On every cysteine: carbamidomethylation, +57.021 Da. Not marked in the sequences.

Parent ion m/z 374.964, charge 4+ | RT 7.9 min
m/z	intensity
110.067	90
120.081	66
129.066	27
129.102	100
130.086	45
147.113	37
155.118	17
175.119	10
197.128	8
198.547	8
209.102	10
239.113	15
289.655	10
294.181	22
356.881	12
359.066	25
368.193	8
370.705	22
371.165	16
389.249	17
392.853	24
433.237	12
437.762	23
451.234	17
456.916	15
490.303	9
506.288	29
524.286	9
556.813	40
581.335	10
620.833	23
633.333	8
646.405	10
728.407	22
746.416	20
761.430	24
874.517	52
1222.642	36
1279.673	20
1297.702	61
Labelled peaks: {"120.08": "b3-H2O++", "129.07": "int. AG", "129.10": "y1-H2O", "130.09": "y1-NH3", "147.11": "y1", "197.13": "y3++", "239.11": "int. TH", "294.18": "y2", "368.19": "b4-NH3", "370.71": "p-NH3++++", "433.24": "y11+++", "437.76": "y7++", "456.92": "y12+++", "490.30": "y4", "506.29": "y8++", "556.81": "y9++", "620.83": "y10++", "646.41": "y5", "761.43": "y6", "874.52": "y7", "1279.67": "y11-H2O", "1297.70": "y11"}
Suggested sequence: KAGQTHLDRPVFK
Confidence: very high
Mods: none; Formula: C67H109N21O18; Calculated monoisotopic mass: 1495.8259 Da; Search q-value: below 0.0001; Observed mass: 1495.827 Da; Order not shown by the fragments: none

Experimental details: Organism(s): Sordaria macrospora. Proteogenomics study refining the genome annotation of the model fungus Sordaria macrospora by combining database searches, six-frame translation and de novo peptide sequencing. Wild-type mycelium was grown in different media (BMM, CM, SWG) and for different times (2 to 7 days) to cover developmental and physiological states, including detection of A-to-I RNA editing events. Experimental condition: strain: R19027 (wild type); genotype: wild type; genome: PRJNA391581; material: mycelium; time: 7 days; medium: BMM liquid medium; method: trypsin digestion, pH 8. Proteolysis: trypsin.